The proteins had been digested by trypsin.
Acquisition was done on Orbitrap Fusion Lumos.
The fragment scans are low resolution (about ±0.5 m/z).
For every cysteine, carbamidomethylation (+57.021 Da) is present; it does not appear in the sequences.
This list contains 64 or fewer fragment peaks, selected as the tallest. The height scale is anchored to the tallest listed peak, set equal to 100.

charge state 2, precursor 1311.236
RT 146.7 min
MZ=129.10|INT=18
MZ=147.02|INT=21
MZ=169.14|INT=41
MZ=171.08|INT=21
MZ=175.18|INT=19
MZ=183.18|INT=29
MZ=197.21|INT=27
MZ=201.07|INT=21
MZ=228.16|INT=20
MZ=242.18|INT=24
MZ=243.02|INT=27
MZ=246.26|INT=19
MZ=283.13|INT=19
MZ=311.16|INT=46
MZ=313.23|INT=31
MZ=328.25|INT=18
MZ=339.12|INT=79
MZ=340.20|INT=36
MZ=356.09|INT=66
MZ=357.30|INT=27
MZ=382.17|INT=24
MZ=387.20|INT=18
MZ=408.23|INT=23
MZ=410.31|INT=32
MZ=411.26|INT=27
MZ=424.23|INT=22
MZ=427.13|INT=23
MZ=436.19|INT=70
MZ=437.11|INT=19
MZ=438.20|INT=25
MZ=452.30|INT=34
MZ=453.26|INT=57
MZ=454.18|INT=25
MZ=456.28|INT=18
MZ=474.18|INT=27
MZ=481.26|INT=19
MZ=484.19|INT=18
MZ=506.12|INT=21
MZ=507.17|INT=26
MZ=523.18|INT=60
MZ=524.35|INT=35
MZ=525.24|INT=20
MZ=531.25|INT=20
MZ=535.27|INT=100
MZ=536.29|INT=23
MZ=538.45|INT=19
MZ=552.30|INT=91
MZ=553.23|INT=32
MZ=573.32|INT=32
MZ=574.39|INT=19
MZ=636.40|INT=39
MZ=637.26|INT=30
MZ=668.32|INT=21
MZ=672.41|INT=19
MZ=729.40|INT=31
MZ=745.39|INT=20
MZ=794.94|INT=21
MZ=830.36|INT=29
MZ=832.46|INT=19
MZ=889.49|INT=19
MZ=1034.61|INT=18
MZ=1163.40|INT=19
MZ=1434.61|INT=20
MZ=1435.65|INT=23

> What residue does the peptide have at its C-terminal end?
That is lysine (K).

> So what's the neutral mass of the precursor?
2620.457 Da, from (m/z − 1.00728) × 2.

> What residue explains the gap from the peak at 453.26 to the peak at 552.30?
Gap 99.04: valine (V), residue mass 99.07.

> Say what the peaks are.
147.02: y1, 246.26: y2, 474.18: y4, 573.32: y5, 672.41: y6, 729.40: y7, 830.36: y8, 1434.61: y14, 171.08: b2, 242.18: b3, 356.09: b4, 453.26: b5, 552.30: b6, 129.10: y1-H2O, 228.16: y2-H2O, 456.28: y4-H2O, 339.12: b4-NH3, 436.19: b5-NH3, 535.27: b6-NH3, 745.39: b8-NH3, 328.25: a4, 437.11: b5-NH3 iso1, 536.29: b6-NH3 iso1, 553.23: b6 iso1

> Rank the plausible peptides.
LGANPVPLQLAIGAEEAFTGVVDLVK (confident)

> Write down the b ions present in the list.
b2, b3, b4, b5 and b6.

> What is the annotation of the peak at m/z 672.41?
m/z 672.41 is due to y6, that is, the last 6 residues (VVDLVK), charge 1+.

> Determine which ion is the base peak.
m/z 535.27 = b6-NH3; the first 6 residues (LGANPV), charge 1+ after loss of ammonia.